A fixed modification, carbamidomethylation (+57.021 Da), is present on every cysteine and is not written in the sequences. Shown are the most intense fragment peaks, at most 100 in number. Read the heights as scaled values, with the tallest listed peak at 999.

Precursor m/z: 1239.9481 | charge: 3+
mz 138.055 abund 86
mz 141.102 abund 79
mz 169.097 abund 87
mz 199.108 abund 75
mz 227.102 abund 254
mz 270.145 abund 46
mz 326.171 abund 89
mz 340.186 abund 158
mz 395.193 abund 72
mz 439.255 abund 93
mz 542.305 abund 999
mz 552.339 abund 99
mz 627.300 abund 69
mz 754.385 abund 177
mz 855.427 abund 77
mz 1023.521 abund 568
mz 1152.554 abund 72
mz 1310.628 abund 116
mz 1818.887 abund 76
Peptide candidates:
1. SWSGDSAPVELLLSDETLPAPELSAEPATPDPAAGAR (60%)
Peak labels: y6 = 542.305, y11 = 1023.521, int. PE = 227.102, y8 = 754.385, int. PEL = 340.186, y14 = 1310.628, int. PVELL = 552.339, int. PVEL = 439.255, int. PVE = 326.171, int. AP = 169.097, int. AP-CO = 141.102, y9 = 855.427, int. TP = 199.108, int. PAPE = 395.193, y12 = 1152.554, int. PELSAE = 627.300, int. PAT = 270.145

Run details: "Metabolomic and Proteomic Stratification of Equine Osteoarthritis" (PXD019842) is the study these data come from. Sample species: Equus caballus. The sample: material: synovial fluid; extract: native (no depletion). The proteins underwent trypsin digestion. Instrument of acquisition: Q Exactive.